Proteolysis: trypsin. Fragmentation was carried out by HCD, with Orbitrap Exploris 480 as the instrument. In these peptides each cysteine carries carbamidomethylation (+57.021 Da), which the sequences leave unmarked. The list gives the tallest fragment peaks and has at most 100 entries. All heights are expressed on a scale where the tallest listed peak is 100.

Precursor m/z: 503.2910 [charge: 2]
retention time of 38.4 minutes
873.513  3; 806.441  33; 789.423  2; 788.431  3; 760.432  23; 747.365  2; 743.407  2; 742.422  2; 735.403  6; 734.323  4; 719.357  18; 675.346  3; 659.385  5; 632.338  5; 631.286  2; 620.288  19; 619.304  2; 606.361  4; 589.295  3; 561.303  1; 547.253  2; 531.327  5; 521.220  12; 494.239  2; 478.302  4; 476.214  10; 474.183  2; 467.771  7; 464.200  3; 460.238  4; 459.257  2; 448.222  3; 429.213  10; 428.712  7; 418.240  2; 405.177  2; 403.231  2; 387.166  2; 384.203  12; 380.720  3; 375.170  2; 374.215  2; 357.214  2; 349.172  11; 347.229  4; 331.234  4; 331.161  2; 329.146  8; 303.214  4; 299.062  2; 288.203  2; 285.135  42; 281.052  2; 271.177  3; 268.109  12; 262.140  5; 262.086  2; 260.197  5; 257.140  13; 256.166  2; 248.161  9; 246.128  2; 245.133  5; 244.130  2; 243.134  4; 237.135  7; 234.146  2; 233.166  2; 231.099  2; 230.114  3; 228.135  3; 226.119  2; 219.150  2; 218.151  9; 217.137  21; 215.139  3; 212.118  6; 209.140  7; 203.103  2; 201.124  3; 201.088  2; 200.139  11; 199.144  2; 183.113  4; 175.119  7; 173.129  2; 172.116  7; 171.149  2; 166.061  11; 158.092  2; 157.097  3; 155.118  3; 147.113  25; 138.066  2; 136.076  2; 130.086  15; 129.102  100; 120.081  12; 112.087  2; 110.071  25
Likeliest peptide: AKAEQFIAK (prob. 0.99)
Modified residues: none
Calculated mass: 1004.5655 Da
Precursor mass error: +2.0 ppm
Matched intensity: 42%
Bond coverage: 8 of 8
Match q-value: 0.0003
Precursor neutral mass: 1004.567 Da
Order taken from the database: none
Fragment annotation: y1 (147.113) | y2 (218.151) | y3 (331.234) | y4 (478.302) | y5 (606.361) | y6 (735.403) | y7 (806.441) | y8²⁺ (467.771) | b2 (200.139) | b3 (271.177) | b6 (675.346) | b7 (788.431) | y1-H2O (129.102) | y1-NH3 (130.086) | y2-NH3 (201.124) | y8-NH3²⁺ (459.257) | b2-NH3 (183.113) | a7 (760.432) | int(AEQ) (329.146) | int(EQF-H2O) (387.166) | int(EQF) (405.177) | int(AEQF) (476.214) | Imm-F (120.081)
Probably co-isolated: FHVVGDSDK (2+, m/z 502.25): y2 (262.140) | b2 (285.135) | y3 (349.172) | b3 (384.203) | y4 (464.200) | y5 (521.220) | y6 (620.288) | y7 (719.357)